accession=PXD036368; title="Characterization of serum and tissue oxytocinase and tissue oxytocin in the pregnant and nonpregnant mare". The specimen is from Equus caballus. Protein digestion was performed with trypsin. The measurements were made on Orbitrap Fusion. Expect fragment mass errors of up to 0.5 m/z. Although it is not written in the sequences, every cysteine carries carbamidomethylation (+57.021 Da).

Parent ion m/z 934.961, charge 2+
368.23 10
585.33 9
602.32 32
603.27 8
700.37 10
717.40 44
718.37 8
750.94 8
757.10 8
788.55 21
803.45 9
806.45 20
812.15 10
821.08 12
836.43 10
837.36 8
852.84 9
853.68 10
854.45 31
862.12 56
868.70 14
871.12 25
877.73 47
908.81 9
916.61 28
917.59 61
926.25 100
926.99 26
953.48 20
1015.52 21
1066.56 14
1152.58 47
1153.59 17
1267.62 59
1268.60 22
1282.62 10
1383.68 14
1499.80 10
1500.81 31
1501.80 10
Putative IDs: {"DLKETSEIVHN(+0.98)GNHFK": "near certain"}
Monoisotopic mass: 1867.9064 Da
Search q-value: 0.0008
Protein: Fatty acid-binding protein, liver (FABP1, F6UL59)
Organism: Equus caballus
Neutral mass: 1867.907 Da
Residues whose order the peaks leave open: S6-E7, G12-H14
Peak assignments: 926.25: parent-H2O++, 1267.62: b11, 862.12: b15++, 1152.58: b10, 877.73: y15++, 717.40: y6, 602.32: y5, 854.45: y7, 916.61: b8, 1268.60: b11 isotope, 1015.52: b9, 788.55: b14++, 953.48: y8, 1153.59: b10 isotope, 1066.56: y9, 868.70: y15-H2O++, 1383.68: y12, 821.08: y14++, 1282.62: y11, 812.15: y14-H2O++, 700.37: y6-NH3, 836.43: y7-H2O, 585.33: y5-NH3, 803.45: b7, 718.37: y6 isotope, 603.27: y5 isotope, 757.10: y13++